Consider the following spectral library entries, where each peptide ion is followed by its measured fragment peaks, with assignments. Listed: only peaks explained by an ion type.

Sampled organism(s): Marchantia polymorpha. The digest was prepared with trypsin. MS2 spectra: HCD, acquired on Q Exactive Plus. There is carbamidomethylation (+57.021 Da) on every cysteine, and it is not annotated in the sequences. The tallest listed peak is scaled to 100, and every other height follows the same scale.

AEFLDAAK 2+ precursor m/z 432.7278
<peaks>
173.092=100 = a(2)
664.365=78 = y(6)
120.081=64 = imm F
201.087=52 = b(2)
404.213=33 = y(4)
102.055=33 = imm E
517.296=30 = y(5)
147.112=28 = y(1)
289.186=23 = y(3)
129.102=19 = y(1)-H2O
218.150=17 = y(2)
376.186=15 = FLD internal
130.086=11 = y(1)-NH3
233.164=10 = FL-CO internal
793.409=8 = y(7)
261.160=6 = FL internal
447.222=6 = FLDA internal
775.394=6 = y(7)-H2O
258.107=6 = DAA internal
300.156=5 = LDA internal
229.118=4 = LD internal
201.123=4 = y(2)-NH3
348.154=4 = b(3)
187.071=4 = DA internal
371.192=3 = LDAA internal
332.686=3 = y(6) 2+
461.234=3 = b(4)
200.139=2 = y(2)-H2O
159.076=2 = DA-CO internal
</peaks>
Match probability: 0.99

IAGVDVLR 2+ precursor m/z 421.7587
<peaks>
658.388=100 = y(6)
729.424=86 = y(7)
157.133=48 = a(2)
185.128=29 = b(2)
502.298=23 = y(4)
387.271=21 = y(3)
175.119=14 = y(1)
242.149=10 = b(3)
129.102=9 = GV-CO internal
601.364=6 = y(5)
271.176=5 = y(2)-NH3
185.164=4 = VL-CO internal
288.203=4 = y(2)
272.123=3 = GVD internal
641.360=3 = y(6)-NH3
213.159=2 = VL internal
157.097=2 = GV internal
371.191=2 = GVDV internal
343.161=2 = AGVD internal
158.092=1 = y(1)-NH3
485.273=1 = y(4)-NH3
712.395=1 = y(7)-NH3
328.187=1 = DVL internal
</peaks>
Match probability: 0.99

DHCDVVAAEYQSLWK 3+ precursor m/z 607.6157
<peaks>
627.218=100 = b(5)
136.075=68 = imm Y
726.287=61 = b(6)
824.428=55 = y(6)
797.322=47 = b(7)
528.150=42 = b(4)
333.191=39 = y(2)
953.471=38 = y(7)
533.308=36 = y(4)
129.102=34 = y(1)-H2O
147.113=32 = y(1)
102.055=30 = imm E
1024.508=28 = y(8)
159.091=24 = imm W
1095.545=23 = y(9)
661.367=21 = y(5)
997.396=18 = b(9)
253.093=18 = b(2)
599.222=18 = a(5)
201.087=17 = AE internal
265.118=16 = EY-CO internal
868.361=16 = b(8)
130.086=15 = y(1)-NH3
143.081=14 = AA internal
173.092=13 = AE-CO internal
292.129=13 = YQ internal
644.343=13 = y(5)-NH3
115.087=12 = AA-CO internal
413.120=12 = b(3)
446.276=12 = y(3)
101.072=11 = imm Q
293.112=10 = EY internal
399.167=10 = b(7) 2+
110.072=10 = imm H
275.102=10 = EY-H2O internal
363.645=9 = b(6) 2+
201.122=9 = SL internal
</peaks>
Match probability: 0.99

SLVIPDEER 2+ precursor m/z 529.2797
<peaks>
645.281=100 = y(5)
201.123=73 = b(2)
173.128=66 = a(2)
300.191=43 = b(3)
758.365=34 = y(6)
857.432=33 = y(7)
323.144=17 = y(5) 2+
185.164=16 = LV-CO internal
433.203=14 = y(3)
175.118=12 = y(1)
304.160=10 = y(2)
213.158=8 = LV internal
282.179=4 = b(3)-H2O
548.227=4 = y(4)
183.148=3 = IP-CO internal
213.086=3 = PD internal
211.143=3 = IP internal
342.128=2 = PDE internal
471.170=2 = PDEE internal
415.189=2 = y(3)-H2O
158.091=2 = y(1)-NH3
</peaks>
Match probability: 0.99